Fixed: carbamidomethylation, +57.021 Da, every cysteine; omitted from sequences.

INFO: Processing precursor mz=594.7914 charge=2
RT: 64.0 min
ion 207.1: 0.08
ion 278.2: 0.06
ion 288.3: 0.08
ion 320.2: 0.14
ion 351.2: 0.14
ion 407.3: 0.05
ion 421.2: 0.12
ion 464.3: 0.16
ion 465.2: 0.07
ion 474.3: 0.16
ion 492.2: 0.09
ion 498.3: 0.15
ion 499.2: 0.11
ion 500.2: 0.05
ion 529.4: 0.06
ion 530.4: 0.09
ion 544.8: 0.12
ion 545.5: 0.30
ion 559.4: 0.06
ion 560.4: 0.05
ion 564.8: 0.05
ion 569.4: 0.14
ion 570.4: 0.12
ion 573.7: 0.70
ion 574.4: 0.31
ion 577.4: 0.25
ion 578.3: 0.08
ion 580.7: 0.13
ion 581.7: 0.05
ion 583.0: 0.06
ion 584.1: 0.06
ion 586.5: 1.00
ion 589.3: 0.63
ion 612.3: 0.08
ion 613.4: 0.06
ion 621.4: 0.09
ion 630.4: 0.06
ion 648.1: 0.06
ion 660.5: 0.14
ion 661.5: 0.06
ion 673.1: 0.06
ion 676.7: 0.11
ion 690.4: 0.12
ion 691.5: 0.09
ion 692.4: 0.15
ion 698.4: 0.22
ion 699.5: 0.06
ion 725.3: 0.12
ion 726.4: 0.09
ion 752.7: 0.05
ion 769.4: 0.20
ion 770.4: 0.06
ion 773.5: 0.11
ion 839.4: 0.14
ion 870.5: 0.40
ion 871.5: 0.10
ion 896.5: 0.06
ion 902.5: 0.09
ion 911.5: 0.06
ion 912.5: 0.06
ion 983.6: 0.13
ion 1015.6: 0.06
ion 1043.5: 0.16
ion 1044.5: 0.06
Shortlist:
  [+43.0058]-GPDWILGEMK, very likely
Modified residues: carbamylation on the N-terminus | Formula: C53H81N13O16S | Share of listed intensity explained: 14% | Bonds covered: 6 of 9 | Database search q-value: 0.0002 | From protein: NADH dehydrogenase [ubiquinone] flavoprotein 1, mitochondrial (Ndufv1, Q91YT0) | Organism: Mus musculus | Stretches of unproven order: P2-W4, M9-K10
Peaks accounted for: y2+ (278.2); y3+ (407.3); y4+ (464.3); y4+ iso1 (465.2); y9++ (544.8); y5-H2O+ (559.4); y5+ (577.4); y5+ iso1 (578.3); b5+ (612.3); y6+ (690.4); b6+ (725.3); b8+ (911.5)

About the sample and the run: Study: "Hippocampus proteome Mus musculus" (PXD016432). The sample was sourced from Mus musculus. Enzyme used for proteolysis: trypsin. These are CID spectra acquired on Orbitrap Fusion ETD. Fragment masses are of low resolution, good to about 0.5 m/z.